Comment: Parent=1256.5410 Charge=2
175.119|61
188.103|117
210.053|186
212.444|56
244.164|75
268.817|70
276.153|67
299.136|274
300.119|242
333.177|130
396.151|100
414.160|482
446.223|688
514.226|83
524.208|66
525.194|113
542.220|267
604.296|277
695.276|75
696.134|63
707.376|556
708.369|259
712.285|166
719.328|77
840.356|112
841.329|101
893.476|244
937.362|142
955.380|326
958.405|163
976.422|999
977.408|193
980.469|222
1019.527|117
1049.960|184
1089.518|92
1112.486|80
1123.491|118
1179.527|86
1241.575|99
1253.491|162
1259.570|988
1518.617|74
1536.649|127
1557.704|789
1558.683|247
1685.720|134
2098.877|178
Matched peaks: 276.153 is y2 +EK, 333.177 is y3 +G, 446.223 is y4 +P(ox), 604.296 is y6 +GT, 719.328 is y7 +D, 976.422 is y10 +P(ox)GS, 1089.518 is y11 +L, 1259.570 is y13 +P(ox)G, 1557.704 is y16 +P(ox)GQ, 2098.877 is y22, 1049.960 is y22++, 414.160 is b5, 712.285 is b8 +P(ox)GQ, 955.380 is b11 +DGA, 1253.491 is b14 +P(ox)GQ, 1536.649 is b17 +P(ox)GL, 958.405 is y10-H2O, 1241.575 is y13-H2O, 396.151 is b5-H2O, 695.276 is b8-NH3, 937.362 is b11-H2O, 1518.617 is b17-H2O, 299.136 is internal P(ox)GQ, 300.119 is internal P(ox)GE, 542.220 is internal P(ox)GQDGA
Potential peptides:
* GGP(ox)GEP(ox)GQDGAP(ox)GQP(ox)GLP(ox)GSDGTP(ox)GEK: 0.35
Measured neutral mass: 2511.067 Da

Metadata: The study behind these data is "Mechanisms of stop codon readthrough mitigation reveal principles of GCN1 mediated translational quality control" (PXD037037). The study covers Caenorhabditis elegans and Homo sapiens. Protein digestion was performed with trypsin. MS/MS on Q Exactive HF, fragmentation by HCD.